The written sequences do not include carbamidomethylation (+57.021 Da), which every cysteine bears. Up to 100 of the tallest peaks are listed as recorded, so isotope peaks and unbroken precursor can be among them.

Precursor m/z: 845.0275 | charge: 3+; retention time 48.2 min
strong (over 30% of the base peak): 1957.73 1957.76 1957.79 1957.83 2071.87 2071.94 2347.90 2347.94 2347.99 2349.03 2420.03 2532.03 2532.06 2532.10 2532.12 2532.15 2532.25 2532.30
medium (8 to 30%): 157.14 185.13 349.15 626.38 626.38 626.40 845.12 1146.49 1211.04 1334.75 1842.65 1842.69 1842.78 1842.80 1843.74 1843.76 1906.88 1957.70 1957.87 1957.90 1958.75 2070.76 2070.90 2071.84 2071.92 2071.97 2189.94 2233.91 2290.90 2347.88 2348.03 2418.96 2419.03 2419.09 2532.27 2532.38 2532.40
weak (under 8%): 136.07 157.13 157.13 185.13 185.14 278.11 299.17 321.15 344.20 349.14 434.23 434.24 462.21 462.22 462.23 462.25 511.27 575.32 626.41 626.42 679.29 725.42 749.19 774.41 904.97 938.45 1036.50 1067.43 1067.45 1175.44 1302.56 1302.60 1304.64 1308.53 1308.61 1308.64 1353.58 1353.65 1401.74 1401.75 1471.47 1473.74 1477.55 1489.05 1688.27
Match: IAGGYIDSCCQQLEKMDTQCR 0.50
Precursor neutral mass: 2532.061 Da
Matched peaks: 2071.87: y16, 2420.03: y20, 1843.76: y14, 2070.90: b18, 1146.49: y18 2+, 185.13: b2, 575.32: b6, 462.23: b5, 1067.45: y8, 679.29: y5, 434.24: a5, 299.17: b4, 157.13: a2, 136.07: imm Y, 1353.58: b12, 1308.61: y10

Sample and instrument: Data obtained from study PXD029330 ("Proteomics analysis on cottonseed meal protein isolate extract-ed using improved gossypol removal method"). Sample: Gossypium hirsutum. Alkaline protein extraction and acid precipitation, then 0.34 M phosphoric acid in 95% ethanol gossypol removal. Filter-based trypsin digestion. Nano-LC C18, 75 min gradient, TripleTOF 6600 data-dependent acquisition, top 30 precursors. The protease used was trypsin. Mass spectrometer used: TripleTOF 6600.